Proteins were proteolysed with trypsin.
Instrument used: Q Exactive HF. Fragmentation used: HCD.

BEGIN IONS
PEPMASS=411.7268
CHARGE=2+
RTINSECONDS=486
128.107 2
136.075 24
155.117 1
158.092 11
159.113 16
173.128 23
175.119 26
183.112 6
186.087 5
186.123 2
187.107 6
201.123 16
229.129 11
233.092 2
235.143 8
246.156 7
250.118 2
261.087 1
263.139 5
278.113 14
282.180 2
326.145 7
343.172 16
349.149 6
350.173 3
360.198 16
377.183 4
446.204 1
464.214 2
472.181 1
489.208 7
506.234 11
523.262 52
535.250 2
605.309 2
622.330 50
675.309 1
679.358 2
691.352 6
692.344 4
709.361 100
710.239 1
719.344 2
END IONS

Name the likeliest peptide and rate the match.
ISVYNAR (firm, 99%)

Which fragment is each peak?
175.12 is y1, 246.16 is y2, 360.20 is y3, 523.26 is y4, 622.33 is y5, 709.36 is y6, 201.12 is b2, 158.09 is y1-NH3, 229.13 is y2-NH3, 343.17 is y3-NH3, 506.23 is y4-NH3, 605.31 is y5-NH3, 691.35 is y6-H2O, 183.11 is b2-H2O, 282.18 is b3-H2O, 173.13 is a2, 159.11 is int. SV-CO, 186.09 is int. NA, 187.11 is int. SV, 235.14 is int. VY-CO, 250.12 is int. YN-CO, 263.14 is int. VY, 278.11 is int. YN, 349.15 is int. YNA, 350.17 is int. SVY, 377.18 is int. VYN, 464.21 is int. SVYN, 136.08 is imm(Y)

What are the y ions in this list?
y1, y2, y3, y4, y5 and y6.